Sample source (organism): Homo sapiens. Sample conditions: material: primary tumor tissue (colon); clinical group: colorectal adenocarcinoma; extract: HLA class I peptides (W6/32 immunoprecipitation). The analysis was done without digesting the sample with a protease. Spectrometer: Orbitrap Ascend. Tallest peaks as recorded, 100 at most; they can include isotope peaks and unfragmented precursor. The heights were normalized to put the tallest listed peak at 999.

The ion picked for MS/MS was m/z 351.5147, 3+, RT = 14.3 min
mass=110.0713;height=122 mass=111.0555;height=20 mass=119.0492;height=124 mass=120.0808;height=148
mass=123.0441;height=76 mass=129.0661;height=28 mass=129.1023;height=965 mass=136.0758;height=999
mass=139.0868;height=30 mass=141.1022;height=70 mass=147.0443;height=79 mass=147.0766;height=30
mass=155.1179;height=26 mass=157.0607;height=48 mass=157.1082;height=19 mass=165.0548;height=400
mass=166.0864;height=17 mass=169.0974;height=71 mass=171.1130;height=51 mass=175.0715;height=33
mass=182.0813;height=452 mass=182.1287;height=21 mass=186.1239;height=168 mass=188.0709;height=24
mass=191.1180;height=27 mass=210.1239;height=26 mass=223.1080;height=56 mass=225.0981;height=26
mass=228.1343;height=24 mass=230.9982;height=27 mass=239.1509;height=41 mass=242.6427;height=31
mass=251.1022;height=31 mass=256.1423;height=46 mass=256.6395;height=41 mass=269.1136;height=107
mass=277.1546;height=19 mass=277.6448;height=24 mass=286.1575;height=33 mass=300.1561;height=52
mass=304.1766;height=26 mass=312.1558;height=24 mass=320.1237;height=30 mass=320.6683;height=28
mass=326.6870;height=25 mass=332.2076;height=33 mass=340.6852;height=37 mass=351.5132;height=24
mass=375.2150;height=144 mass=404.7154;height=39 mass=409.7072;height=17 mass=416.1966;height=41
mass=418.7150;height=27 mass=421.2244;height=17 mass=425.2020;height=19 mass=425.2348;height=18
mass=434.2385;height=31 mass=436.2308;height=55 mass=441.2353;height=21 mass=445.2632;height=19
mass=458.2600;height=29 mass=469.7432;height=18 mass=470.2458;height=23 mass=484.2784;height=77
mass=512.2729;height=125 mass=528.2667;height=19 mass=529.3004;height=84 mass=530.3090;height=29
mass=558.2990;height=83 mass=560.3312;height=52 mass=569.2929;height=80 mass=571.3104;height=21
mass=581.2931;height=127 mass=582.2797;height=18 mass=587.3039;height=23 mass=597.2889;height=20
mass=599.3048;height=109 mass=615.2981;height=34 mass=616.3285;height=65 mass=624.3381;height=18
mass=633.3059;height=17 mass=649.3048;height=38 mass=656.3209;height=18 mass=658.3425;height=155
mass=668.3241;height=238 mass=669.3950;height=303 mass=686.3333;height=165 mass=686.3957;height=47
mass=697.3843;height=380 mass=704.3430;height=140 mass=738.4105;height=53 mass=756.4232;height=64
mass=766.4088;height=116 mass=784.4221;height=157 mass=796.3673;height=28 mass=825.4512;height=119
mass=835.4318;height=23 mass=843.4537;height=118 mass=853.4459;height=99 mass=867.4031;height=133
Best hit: GKAFRHSSY (confidence 99%)
Molecular formula: C47H69N15O13; Precursor mass error: +2.2 ppm; Bond coverage: 7 of 8; Protein: Zinc finger protein 699 (ZNF699, Q32M78); Precursor neutral mass: 1051.522 Da; Residues the ladder does not order: G1-K2
Peak labels:
136.0758 imm. Y
182.0813 y1
697.3843 b6
669.3950 a6
186.1239 b2
784.4221 b7
120.0808 b3-H2O(2+)
375.2150 internal AFR
867.4031 y7
512.2729 internal AFRH
110.0713 imm. H
766.4088 b7-H2O
269.1136 y2
853.4459 b8-H2O
169.0974 b2-NH3
756.4232 a7
436.2308 b8(2+)
560.3312 b5
239.1509 b3-H2O
649.3048 y5
340.6852 b6-NH3(2+)
251.1022 y2-H2O
796.3673 y6
351.5132 precursor(3+)
441.2353 internal FRH
425.2020 y7-H2O(2+)
528.2667 internal FRHS